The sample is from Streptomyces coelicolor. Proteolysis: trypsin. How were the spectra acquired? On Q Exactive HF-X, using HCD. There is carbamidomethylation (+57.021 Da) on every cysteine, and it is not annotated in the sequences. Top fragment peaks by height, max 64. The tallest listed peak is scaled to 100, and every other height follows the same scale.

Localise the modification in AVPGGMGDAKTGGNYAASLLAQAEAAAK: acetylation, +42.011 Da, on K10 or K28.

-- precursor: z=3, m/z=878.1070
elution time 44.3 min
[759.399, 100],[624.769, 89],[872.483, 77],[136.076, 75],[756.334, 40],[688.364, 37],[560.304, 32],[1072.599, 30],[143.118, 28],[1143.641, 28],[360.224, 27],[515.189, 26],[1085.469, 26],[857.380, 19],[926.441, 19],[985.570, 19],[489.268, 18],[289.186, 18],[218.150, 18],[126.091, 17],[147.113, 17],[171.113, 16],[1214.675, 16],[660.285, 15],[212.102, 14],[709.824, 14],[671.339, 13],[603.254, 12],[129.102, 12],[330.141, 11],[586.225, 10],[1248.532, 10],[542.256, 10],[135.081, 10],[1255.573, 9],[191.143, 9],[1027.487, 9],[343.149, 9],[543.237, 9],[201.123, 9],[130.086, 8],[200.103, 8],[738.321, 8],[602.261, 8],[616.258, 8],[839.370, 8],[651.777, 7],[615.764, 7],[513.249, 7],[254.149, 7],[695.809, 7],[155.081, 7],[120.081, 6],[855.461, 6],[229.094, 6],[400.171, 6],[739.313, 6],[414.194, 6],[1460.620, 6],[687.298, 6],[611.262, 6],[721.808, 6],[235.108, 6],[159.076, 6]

The modification sits at K10, so the peptide is AVPGGMGDAK(+42.01)TGGNYAASLLAQAEAAAK. The ions y7 at 688.364, y8 at 759.399 and y9 at 872.483 fit K10 and not K28.

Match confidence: 0.99
Fragment matches: 126.091 = imm. K(ac)-NH3 | 129.102 = y1-H2O | 130.086 = y1-NH3 | 136.076 = imm. Y | 143.118 = a2 | 147.113 = y1 | 155.081 = PG internal | 159.076 = TG internal | 171.113 = b2 | 200.103 = AQ internal | 201.123 = y2-NH3 | 212.102 = PGG internal | 218.150 = y2 | 229.094 = GGN internal | 235.108 = YA internal | 254.149 = VPG internal | 289.186 = y3 | 330.141 = TGGN internal | 360.224 = y4 | 489.268 = y5 | 513.249 = b6 | 515.189 = PGGMGD internal | 560.304 = y6 | 671.339 = y7-NH3 | 688.364 = y7 | 709.824 = b15++ | 738.321 = b9-H2O | 756.334 = b9 | 759.399 = y8 | 855.461 = y9-NH3 | 872.483 = y9 | 926.441 = b10 | 985.570 = y10 | 1027.487 = b11 | 1072.599 = y11 | 1143.641 = y12 | 1214.675 = y13 | 1255.573 = b14